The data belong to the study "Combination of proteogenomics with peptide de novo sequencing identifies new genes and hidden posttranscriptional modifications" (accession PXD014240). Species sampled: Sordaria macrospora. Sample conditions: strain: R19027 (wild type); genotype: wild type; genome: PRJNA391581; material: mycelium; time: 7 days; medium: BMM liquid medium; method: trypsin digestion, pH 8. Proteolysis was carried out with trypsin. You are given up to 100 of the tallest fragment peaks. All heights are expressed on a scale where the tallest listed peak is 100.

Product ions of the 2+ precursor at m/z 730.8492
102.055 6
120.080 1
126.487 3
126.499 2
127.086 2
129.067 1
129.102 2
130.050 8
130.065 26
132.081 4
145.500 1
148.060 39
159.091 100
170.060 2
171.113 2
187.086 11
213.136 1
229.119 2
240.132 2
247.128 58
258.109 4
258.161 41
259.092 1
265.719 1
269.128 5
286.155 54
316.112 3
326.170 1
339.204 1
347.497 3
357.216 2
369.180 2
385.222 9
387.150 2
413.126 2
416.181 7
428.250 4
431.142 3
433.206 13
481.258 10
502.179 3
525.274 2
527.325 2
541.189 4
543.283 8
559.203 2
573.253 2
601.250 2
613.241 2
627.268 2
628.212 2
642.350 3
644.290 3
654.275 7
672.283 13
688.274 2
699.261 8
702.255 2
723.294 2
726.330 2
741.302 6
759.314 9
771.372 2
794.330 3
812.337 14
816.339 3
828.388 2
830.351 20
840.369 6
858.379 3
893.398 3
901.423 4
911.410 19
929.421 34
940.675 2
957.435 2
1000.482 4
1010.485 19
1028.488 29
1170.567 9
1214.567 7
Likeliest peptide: AGEEDGLSAVVWVE
Probability correct: 99%
Modifications: none | Chemical formula: C64H97N15O24 | Monoisotopic mass: 1459.6831 Da | Mass error: +0.5 ppm | Intensity explained: 76% | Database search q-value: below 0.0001 | Order not shown by the fragments: A1-G2
Peak annotations:
mz,ion
102.055,E immonium
129.067,b2
130.050,y1-H2O
148.060,y1
159.091,W immonium
171.113,internal GL
229.119,y2-H2O
247.128,y2
258.109,b3
258.161,internal VW-CO
259.092,internal EE
286.155,internal VW
316.112,internal GEE
385.222,internal VVW
387.150,b4
431.142,internal GEED
433.206,y3
502.179,b5
541.189,b6-H2O
559.203,b6
644.290,a7
654.275,b7-H2O
672.283,b7
741.302,b8-H2O
759.314,b8
812.337,b9-H2O
830.351,b9
901.423,a10
911.410,b10-H2O
929.421,b10
1010.485,b11-H2O
1028.488,b11
1214.567,b12